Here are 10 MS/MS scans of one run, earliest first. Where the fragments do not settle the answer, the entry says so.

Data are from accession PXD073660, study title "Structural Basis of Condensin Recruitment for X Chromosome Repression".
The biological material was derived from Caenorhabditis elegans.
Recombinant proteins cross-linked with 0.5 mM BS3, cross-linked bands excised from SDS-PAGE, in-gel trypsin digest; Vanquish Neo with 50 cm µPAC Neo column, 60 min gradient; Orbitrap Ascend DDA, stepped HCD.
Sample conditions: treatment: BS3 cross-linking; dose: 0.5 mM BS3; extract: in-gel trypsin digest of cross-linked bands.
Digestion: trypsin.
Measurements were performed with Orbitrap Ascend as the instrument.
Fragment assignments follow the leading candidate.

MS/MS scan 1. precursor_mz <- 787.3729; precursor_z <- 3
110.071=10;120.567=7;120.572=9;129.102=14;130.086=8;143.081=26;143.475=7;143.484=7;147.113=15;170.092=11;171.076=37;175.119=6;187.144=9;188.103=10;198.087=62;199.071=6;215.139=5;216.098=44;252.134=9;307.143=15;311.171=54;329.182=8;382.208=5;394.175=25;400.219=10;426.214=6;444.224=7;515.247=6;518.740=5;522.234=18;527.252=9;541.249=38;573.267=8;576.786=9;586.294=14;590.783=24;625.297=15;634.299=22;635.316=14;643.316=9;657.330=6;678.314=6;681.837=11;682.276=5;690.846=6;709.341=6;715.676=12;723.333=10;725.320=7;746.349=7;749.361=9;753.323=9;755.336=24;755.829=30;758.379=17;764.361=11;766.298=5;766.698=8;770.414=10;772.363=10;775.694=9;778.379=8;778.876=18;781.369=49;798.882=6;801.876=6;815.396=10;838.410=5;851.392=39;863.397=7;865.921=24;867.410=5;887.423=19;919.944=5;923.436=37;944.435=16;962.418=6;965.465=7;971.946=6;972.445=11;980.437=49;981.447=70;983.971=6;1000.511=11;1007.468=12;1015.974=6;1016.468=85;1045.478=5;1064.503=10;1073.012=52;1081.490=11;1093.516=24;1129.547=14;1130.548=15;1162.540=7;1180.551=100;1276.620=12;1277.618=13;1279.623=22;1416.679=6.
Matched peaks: nothing assigned
Likeliest peptide: unidentified

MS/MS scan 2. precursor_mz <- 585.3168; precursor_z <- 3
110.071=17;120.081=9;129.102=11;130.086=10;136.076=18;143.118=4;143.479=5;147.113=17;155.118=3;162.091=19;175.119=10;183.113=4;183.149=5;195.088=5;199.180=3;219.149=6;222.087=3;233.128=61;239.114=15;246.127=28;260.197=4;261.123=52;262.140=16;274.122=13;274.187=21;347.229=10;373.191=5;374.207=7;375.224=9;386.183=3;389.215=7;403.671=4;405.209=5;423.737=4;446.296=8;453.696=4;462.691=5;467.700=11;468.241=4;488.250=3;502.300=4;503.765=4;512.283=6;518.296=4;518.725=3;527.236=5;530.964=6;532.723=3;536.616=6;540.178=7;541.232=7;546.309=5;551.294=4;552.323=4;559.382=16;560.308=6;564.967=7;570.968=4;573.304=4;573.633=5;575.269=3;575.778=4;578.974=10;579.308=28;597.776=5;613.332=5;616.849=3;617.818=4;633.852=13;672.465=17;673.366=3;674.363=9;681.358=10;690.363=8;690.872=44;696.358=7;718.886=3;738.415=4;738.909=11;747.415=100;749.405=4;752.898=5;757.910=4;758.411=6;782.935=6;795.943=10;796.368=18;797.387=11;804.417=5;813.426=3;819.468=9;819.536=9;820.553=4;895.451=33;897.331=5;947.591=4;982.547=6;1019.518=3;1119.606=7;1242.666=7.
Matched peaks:
110.071,imm. H
129.102,y1-H2O
130.086,y1-NH3
136.076,imm. Y
147.113,y1
162.091,a1
233.128,a2
261.123,b2
262.140,y2
374.207,b3
375.224,y3
468.241,b7++
488.250,b4
512.283,y4
552.323,y9++
633.852,y10++
673.366,internal PPLHID
681.358,b11-H2O++
690.363,b11++
690.872,y11++
738.415,y12-H2O++
738.909,y12-NH3++
747.415,y12++
782.935,y13++
804.417,b13++
819.468,y7
1242.666,b10
Likeliest peptide: [Delta:H(2)C(2)]-YALNYQRPPLHIDK (more likely than not, 75%)

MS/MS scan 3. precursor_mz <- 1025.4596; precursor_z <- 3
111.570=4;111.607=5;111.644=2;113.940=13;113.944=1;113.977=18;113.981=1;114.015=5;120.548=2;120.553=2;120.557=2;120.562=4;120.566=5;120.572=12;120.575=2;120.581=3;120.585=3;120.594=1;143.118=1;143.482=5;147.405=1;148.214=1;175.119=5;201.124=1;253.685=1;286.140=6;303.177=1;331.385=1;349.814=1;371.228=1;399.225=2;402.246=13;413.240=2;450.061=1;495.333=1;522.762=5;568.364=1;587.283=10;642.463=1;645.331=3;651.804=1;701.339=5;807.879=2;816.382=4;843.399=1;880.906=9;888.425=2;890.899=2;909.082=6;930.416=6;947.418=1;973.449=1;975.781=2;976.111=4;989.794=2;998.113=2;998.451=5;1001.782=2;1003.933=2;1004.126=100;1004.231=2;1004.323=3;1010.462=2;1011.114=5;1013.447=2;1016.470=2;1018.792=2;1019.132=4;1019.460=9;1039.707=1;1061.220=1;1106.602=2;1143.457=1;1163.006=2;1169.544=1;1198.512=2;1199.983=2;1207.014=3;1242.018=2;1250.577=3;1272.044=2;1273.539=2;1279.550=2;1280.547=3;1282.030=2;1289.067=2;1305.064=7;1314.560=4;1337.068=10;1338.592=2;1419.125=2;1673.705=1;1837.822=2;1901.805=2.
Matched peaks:
143.118,a2
175.119,y1
286.140,b3
303.177,y2
371.228,a4
399.225,b4
402.246,y3
413.240,internal ADIL
522.762,y8++
587.283,y9++
645.331,y5
651.804,y10++
701.339,y11++
816.382,y13++
880.906,y14++
888.425,y7
930.416,y22+++
1004.126,precursor-CH4SO+++
1019.460,precursor-H2O+++
1199.983,y19-NH3++
1207.014,b20-NH3++
1279.550,b21++
1282.030,y20++
1314.560,b11
1337.068,b22++
1673.705,b14
1901.805,b16
Likeliest peptide: VADILFNEQM[Oxidation]DETEVEERNEQDVQR and a sodium ion in place of a proton (+21.982 Da), position not fixed by the fragments (highly likely, 90%)
Protein match: Condensin complex subunit dpy-26 (dpy-26, G5EGE9)

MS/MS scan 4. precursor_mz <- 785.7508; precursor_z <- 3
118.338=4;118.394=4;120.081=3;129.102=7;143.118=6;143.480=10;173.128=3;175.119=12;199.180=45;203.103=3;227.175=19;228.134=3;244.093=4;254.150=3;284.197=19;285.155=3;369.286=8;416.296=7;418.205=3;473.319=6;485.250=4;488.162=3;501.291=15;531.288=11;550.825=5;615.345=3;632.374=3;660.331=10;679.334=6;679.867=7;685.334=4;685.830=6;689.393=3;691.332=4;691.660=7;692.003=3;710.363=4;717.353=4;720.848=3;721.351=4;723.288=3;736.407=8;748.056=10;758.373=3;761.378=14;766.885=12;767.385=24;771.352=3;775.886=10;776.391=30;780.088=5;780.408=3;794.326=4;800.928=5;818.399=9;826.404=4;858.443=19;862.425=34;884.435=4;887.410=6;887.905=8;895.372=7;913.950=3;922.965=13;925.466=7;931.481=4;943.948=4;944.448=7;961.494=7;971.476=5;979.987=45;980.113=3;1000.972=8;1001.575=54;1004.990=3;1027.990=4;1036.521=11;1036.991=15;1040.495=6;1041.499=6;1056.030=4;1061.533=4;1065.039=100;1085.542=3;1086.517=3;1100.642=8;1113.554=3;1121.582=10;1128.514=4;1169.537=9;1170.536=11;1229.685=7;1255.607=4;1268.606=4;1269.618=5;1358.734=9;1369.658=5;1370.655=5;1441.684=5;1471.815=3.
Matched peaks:
129.102,y1-H2O
199.180,a2
227.175,b2
228.134,internal LN
244.093,internal NE
284.197,b3
285.155,internal GLN
416.296,y3
488.162,internal NEDE
501.291,y8++
550.825,y9++
615.345,y10++
632.374,y5
679.867,y11++
710.363,y18+++
736.407,y12++
748.056,y19+++
800.928,y13++
858.443,y14++
884.435,b8
922.965,y15++
971.476,y16-NH3++
979.987,y16++
1001.575,y8
1036.521,y17++
1056.030,y18-H2O++
1065.039,y18++
1100.642,y9
1121.582,y19++
1229.685,y10
1255.607,b11
1358.734,y11
1471.815,y12
Likeliest peptide: ILGLNEDEIEEVPSK[Carbamidomethyl]TDLRK (about even, 45%); ILGLNEDEIEEVPSKTD[Carbamidomethyl]LRK (less likely, 20%)
Localization is not certain.

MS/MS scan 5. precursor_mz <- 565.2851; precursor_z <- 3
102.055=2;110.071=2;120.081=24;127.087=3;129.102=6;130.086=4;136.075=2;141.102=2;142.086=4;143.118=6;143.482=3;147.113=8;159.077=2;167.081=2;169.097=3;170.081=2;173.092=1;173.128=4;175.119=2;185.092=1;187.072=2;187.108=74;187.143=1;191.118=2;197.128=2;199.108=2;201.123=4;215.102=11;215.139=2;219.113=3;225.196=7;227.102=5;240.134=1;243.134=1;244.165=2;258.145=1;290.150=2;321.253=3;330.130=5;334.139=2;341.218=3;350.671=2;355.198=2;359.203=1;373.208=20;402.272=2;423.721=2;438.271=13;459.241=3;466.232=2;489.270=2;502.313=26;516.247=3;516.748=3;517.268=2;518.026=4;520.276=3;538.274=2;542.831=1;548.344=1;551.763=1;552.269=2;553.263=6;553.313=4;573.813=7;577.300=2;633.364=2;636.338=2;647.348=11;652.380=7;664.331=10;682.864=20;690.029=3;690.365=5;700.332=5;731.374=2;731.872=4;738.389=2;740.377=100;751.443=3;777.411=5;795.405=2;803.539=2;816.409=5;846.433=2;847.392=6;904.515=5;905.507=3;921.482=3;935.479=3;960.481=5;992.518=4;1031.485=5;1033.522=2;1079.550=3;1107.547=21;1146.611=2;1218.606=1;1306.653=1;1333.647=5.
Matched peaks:
102.055,imm. E
120.081,imm. F
129.102,y1-H2O
130.086,y1-NH3
147.113,y1
159.077,internal DA-CO
187.072,internal DA
187.108,y3++
191.118,internal AF-CO
199.108,internal PE-CO
215.102,b2
215.139,internal LQ[Deamidated]-CO
219.113,internal AF
227.102,internal PE
243.134,internal LQ[Deamidated]
258.145,y2-H2O
330.130,b3
334.139,internal DAF
355.198,y3-H2O
373.208,y3
517.268,y8++
520.276,y4
573.813,y9++
633.364,y5
647.348,y10++
682.864,y11++
740.377,y12++
1033.522,y8
1146.611,y9
Likeliest peptide: DVDAFLQ[Deamidated]RDIFPEK (highly likely, 95%)
Modifications: deamidation on Q7
Molecular formula: C77H116N18O25
Calculated monoisotopic mass: 1692.8359 Da
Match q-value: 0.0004
Protein match: Condensin complex subunit dpy-26 (dpy-26, G5EGE9)

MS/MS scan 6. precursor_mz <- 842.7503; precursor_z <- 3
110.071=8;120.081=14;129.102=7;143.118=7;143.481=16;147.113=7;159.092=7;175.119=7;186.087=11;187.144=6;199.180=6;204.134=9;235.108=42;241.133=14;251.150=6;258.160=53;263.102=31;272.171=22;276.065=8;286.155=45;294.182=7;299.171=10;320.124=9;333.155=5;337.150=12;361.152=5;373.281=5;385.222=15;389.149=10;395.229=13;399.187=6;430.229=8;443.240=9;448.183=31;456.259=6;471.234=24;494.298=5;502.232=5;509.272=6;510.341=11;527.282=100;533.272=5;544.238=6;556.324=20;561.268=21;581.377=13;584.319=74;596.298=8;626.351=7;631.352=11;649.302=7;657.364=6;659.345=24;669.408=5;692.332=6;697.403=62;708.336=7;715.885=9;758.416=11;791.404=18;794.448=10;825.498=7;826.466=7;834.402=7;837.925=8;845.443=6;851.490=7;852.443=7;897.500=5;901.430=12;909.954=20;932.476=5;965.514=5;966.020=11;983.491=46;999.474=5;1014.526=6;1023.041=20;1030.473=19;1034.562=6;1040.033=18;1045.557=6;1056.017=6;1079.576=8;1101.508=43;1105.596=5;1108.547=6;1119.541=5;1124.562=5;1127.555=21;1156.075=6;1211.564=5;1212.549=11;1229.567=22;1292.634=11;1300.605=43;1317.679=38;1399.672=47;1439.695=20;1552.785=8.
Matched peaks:
110.071,imm. H
120.081,imm. F
129.102,y1-H2O
147.113,y1
204.134,y2
235.108,a2
263.102,b2
294.182,internal VPP
299.171,internal GQI
320.124,b3
333.155,internal FGQ
389.149,internal N[Deamidated]C[Carbamidomethyl]L
430.229,y4
448.183,b4
502.232,internal N[Deamidated]C[Carbamidomethyl]LL
509.272,y5-H2O
527.282,y5
533.272,a5
544.238,b5-NH3
561.268,b5
626.351,y6
659.345,y13++
708.336,b6
715.885,y14++
826.466,y8
852.443,y16++
897.500,y9
909.954,y17++
983.491,y18++
1034.562,y10
1040.033,y19++
1105.596,y11
1317.679,y13
Likeliest peptide: DFGQIFN[Deamidated]C[Carbamidomethyl]LLPDAHASLVPPEGK (almost certain, 99%)
Modifications: deamidation on N7 and carbamidomethylation on C8
Molecular formula: C114H172N28O35S
Calculated monoisotopic mass: 2525.2261 Da
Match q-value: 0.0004
Protein match: Mitotic chromosome and X-chromosome-associated protein mix-1 (mix-1, Q09591)

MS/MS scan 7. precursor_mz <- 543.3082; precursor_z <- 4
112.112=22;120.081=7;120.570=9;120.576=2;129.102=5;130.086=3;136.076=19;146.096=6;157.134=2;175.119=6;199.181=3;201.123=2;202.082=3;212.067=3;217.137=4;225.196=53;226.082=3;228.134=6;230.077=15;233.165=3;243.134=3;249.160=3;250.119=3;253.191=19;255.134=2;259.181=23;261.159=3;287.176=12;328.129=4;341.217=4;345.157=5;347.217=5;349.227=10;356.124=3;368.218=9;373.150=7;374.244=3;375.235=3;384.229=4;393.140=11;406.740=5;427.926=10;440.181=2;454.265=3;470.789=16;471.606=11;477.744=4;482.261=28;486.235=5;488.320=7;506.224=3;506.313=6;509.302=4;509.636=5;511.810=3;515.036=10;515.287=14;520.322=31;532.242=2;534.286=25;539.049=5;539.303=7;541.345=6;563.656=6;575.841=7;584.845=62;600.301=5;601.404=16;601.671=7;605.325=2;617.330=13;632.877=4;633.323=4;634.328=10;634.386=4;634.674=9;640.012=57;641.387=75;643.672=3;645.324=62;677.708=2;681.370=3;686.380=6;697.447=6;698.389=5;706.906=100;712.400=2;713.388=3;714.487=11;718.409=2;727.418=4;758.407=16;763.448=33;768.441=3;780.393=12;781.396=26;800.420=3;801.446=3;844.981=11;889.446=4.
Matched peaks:
112.112,a1
136.076,imm. Y
175.119,y1
202.082,internal DN-CO
225.196,a2
230.077,internal DN
243.134,internal LE
253.191,b2
347.217,y9+++
349.227,y6++
368.218,b3
393.140,internal DNY
406.740,y7++
427.926,y11+++
454.265,a4
470.789,y8++
471.606,y12+++
482.261,b4
506.224,internal LDNY
509.302,y13+++
509.636,y13+++ iso1
511.810,y9-NH3++
520.322,y9++
539.049,precursor-NH3++++
539.303,precursor-NH3++++ iso1
541.345,y5
563.656,y14+++
575.841,y10-H2O++
584.845,y10++
601.671,y15+++
617.330,a5
632.877,y11-NH3++
640.012,y16+++
641.387,y11++
645.324,b5
677.708,y17+++
697.447,y6
698.389,y12-NH3++
706.906,y12++
758.407,b6
763.448,y13++
844.981,y14++
889.446,b7
Likeliest peptide: [Delta:H(2)C(2)]-ILDNYLMLEVKDRPVIGR (highly likely, 85%)
Modifications: an acetaldehyde adduct on the N-terminus
Calculated monoisotopic mass: 2169.1980 Da
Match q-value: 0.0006
Protein match: Condensin complex subunit dpy-26 (dpy-26, G5EGE9)

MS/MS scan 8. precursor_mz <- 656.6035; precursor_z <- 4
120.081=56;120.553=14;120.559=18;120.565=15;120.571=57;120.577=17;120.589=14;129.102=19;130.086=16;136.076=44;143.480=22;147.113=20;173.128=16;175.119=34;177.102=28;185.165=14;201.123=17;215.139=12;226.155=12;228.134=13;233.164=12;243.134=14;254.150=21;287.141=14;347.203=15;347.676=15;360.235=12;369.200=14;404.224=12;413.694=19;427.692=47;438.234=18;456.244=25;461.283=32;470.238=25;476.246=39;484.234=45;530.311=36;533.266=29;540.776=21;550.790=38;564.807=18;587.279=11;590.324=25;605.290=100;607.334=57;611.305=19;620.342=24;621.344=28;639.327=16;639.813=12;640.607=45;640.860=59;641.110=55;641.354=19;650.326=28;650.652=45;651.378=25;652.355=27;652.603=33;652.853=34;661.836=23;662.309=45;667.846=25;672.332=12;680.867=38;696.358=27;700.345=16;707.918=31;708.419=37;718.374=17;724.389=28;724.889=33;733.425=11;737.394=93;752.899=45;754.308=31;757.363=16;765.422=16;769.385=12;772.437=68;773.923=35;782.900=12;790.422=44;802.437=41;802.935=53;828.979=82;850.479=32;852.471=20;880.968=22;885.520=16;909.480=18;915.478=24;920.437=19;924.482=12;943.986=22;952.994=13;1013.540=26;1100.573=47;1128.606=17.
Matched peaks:
129.102,y1-H2O
130.086,y1-NH3
147.113,y1
228.134,internal VAG
347.676,b5++
427.692,b6++
484.234,b7++
530.311,y10++
540.776,b8++
605.290,b9++
640.607,precursor-CH4SO++++
640.860,precursor-CH4SO++++ iso1
641.110,precursor-CH4SO++++ iso2
651.378,y12++
652.355,precursor-NH3++++
652.603,precursor-NH3++++ iso1
652.853,precursor-NH3++++ iso2
661.836,b10++
707.918,y13++
708.419,y13++ iso1
718.374,b11++
772.437,y14++
782.900,b12++
790.422,y8
828.979,y15++
885.520,y16++
Likeliest peptide: [Delta:H(2)C(2)]-HRM[Oxidation]INC[Carbamidomethyl]LLELLELRVDTVAGTK (less likely, 30%)

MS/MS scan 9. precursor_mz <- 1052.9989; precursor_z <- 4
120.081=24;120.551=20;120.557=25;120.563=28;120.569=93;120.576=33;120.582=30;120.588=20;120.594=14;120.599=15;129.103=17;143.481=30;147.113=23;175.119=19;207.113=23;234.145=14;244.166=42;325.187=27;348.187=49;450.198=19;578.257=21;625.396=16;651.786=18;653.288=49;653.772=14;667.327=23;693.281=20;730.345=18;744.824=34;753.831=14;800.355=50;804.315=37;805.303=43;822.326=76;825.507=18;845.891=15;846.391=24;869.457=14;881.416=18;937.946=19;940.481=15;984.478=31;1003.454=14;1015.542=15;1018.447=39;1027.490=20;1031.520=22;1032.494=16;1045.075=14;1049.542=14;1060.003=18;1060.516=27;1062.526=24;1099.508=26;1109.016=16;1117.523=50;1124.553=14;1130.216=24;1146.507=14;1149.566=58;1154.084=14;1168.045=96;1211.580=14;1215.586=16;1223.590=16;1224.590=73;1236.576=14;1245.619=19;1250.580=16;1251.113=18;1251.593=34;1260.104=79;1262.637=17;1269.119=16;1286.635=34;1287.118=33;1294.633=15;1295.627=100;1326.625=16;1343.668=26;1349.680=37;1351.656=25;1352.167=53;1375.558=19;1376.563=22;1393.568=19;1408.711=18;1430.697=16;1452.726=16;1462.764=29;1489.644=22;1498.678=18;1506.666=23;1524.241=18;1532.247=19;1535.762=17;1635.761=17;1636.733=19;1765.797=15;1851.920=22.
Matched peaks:
120.081,imm. F
129.103,y1-H2O
147.113,y1
207.113,a2
234.145,y2
325.187,internal PVQ
348.187,y3
450.198,b4
578.257,b5
653.288,y5
693.281,b6
800.355,y6
804.315,b7-H2O
805.303,b7-NH3
822.326,b7
984.478,y8
1003.454,y17++
1018.447,b9
1060.003,y18++
1099.508,y9
1109.016,y19-NH3++
1117.523,y19++
1146.507,b10
1168.045,y20++
1215.586,y21-H2O++
1224.590,y21++
1251.113,y22-H2O++
1251.593,y22-NH3++
1260.104,y22++
1286.635,y23-H2O++
1287.118,y23-NH3++
1295.627,y23++
1326.625,y11
1343.668,y24-NH3++
1352.167,y24++
1375.558,b12-H2O
1376.563,b12-H2O iso1
1393.568,b12
1408.711,y25++
1489.644,b13-NH3
1498.678,y13
1506.666,b13
1532.247,y27++
Likeliest peptide: SFNTQDEPVQC[Carbamidomethyl]SLIAALTDIQIEHGDQVDALFSW[Dioxidation]NSK (highly likely, 85%)
Modifications: carbamidomethylation on C11 and dioxidation on W34
Molecular formula: C182H278N48O65S
Calculated monoisotopic mass: 4207.9644 Da
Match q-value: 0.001
Protein match: Condensin complex subunit capg-1 (capg-1, G5EFJ4)

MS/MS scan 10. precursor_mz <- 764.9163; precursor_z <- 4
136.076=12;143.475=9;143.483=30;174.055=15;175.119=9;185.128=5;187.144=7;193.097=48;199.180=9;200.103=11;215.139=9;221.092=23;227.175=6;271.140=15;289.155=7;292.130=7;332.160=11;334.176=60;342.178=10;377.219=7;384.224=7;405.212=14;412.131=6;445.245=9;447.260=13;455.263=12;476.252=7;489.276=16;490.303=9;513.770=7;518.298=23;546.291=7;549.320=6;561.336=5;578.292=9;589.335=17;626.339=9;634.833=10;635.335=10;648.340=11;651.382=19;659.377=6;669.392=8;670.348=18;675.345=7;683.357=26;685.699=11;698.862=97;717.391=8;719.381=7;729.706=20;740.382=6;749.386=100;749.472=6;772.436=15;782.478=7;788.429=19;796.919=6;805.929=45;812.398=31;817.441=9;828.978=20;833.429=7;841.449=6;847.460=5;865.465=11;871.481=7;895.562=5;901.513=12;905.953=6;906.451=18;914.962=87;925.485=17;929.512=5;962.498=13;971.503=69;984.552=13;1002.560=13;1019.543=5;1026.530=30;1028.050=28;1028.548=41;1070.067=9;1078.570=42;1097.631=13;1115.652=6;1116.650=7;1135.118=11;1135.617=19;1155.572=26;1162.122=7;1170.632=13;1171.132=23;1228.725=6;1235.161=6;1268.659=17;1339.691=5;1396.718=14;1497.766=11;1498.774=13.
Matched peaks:
136.076,imm. Y
175.119,y1
185.128,internal LA
187.144,internal LT-CO
193.097,a2
199.180,internal IL-CO
200.103,internal AQ
215.139,internal LT
221.092,b2
227.175,internal IL
271.140,internal AAQ
332.160,internal LW[Dioxidation]
334.176,b3
342.178,internal AAQA
384.224,internal LAAQ
445.245,internal LLW[Dioxidation]
447.260,b4
489.276,y4
490.303,a5
513.770,y9++
518.298,b5
546.291,internal TLLW[Dioxidation]
561.336,a6
578.292,y10++
589.335,b6
626.339,y5
634.833,y11++
635.335,y11++ iso1
670.348,y12++
683.357,y6
685.699,y18+++
698.862,y13++
717.391,b7
719.381,y19+++
740.382,y14-H2O++
749.386,y14++
788.429,b8
796.919,y15-H2O++
805.929,y15++
812.398,y7
901.513,b9
905.953,y16-H2O++
906.451,y16-NH3++
914.962,y16++
925.485,y8
962.498,y17-H2O++
971.503,y17++
984.552,b10-H2O
1002.560,b10
1026.530,y9
1028.050,y18++
1028.548,y18++ iso1
1070.067,y19-NH3++
1078.570,y19++
1097.631,b11-H2O
1115.652,b11
1116.650,b11 iso1
1135.118,y20++
1135.617,y20++ iso1
1155.572,y10
1162.122,y21-NH3++
1170.632,y21++
1171.132,y21++ iso1
1228.725,b12
1268.659,y11
1339.691,y12
1396.718,y13
1497.766,y14
1498.774,y14 iso1
Likeliest peptide: GYILAAQALTLLW[Dioxidation]LTGALETLEGHSNLR (highly likely, 90%)
Modifications: dioxidation on W13
Molecular formula: C138H222N36O42
Calculated monoisotopic mass: 3055.6342 Da
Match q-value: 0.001
Protein match: Condensin complex subunit capg-1 (capg-1, G5EFJ4)